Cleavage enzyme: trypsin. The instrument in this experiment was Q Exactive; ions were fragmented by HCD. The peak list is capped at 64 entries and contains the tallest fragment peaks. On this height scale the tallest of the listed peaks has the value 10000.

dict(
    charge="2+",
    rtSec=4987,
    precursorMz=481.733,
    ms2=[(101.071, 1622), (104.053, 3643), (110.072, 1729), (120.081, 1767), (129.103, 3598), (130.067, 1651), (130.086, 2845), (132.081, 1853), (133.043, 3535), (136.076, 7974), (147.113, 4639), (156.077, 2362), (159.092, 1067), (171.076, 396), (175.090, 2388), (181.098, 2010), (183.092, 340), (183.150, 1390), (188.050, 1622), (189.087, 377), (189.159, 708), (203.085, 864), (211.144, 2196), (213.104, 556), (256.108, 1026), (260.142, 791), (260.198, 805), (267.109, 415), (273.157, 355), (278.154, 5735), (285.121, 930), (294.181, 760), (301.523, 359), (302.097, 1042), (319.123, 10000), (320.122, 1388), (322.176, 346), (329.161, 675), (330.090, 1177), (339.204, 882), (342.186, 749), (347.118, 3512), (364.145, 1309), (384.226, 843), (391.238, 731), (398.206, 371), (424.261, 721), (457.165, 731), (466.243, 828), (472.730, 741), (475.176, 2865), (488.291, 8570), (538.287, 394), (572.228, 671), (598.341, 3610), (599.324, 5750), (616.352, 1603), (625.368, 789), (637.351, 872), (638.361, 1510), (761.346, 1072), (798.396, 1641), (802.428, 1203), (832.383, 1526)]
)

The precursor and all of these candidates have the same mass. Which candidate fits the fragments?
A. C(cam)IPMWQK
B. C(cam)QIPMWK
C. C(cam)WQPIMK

C fits best. Count of matched b and y ions: 2 for A, 2 for B and 9 for C.

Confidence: 0.99
Peak assignments:
y1	147.113
y2	278.154
y3	391.238
y4	488.291
y5	616.352
y6	802.428
b2	347.118
b3	475.176
b4	572.228
y1-H2O	129.103
y1-NH3	130.086
y2-H2O	260.142
y5-NH3	599.324
b3-H2O	457.165
a1	133.043
a2	319.123
precursor-H2O 2+	472.730
int. PI-CO	183.150
int. PI	211.144
int. QPI	339.204
int. PIM	342.186
imm Q	101.071
imm M	104.053
imm W	159.092